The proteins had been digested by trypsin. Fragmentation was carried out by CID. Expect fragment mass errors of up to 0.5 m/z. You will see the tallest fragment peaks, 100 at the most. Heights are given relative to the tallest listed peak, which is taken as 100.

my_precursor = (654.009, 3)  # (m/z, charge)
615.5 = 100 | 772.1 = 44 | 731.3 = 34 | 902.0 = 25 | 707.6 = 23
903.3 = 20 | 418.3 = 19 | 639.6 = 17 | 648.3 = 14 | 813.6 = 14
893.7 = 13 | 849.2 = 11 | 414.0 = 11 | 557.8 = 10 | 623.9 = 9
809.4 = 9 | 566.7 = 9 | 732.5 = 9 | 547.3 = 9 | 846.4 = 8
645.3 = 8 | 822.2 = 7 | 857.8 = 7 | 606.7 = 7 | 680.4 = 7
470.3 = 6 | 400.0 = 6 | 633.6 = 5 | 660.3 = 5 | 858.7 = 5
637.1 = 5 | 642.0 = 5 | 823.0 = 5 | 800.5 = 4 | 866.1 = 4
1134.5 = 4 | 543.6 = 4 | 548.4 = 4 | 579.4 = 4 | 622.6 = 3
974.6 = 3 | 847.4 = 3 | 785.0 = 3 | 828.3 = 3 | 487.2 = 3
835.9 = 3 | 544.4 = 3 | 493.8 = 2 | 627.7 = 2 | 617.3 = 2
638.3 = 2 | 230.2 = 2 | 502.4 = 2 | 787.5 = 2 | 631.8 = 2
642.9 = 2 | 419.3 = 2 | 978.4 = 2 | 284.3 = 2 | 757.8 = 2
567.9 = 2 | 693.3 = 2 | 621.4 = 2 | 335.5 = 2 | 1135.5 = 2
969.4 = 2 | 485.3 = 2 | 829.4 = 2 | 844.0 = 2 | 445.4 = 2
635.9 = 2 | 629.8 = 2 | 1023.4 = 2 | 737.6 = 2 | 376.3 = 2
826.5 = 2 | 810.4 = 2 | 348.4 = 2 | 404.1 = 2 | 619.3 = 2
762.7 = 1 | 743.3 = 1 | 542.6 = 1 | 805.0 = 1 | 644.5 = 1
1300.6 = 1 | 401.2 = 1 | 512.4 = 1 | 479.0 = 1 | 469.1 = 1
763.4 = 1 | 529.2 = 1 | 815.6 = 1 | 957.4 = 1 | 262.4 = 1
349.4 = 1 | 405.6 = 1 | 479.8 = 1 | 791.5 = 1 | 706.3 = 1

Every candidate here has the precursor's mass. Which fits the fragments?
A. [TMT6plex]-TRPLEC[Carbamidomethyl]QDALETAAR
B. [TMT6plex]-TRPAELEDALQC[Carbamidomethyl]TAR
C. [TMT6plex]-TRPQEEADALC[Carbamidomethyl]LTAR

A, which is [TMT6plex]-TRPLEC[Carbamidomethyl]QDALETAAR.

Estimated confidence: very high, 99%
Assignments: 418.3 y(4), 547.3 y(5), 660.3 y(6), 731.3 y(7), 846.4 y(8), 974.6 y(9), 1134.5 y(10), 487.2 b(2), 414.0 b(5)(2+), 493.8 b(6)(2+), 557.8 b(7)(2+), 615.5 b(8)(2+), 707.6 b(10)(2+), 772.1 b(11)(2+), 857.8 b(13)(2+), 893.7 b(14)(2+), 470.3 b(2)-NH3, 809.4 b(5)-NH3, 813.6 b(12)-H2O(2+), 849.2 b(13)-H2O(2+), 648.3 prec-H2O(3+), 419.3 y(4) M+1, 548.4 y(5) M+1, 732.5 y(7) M+1, 810.4 b(5)-NH3 M+1, 847.4 y(8) M+1, 1135.5 y(10) M+1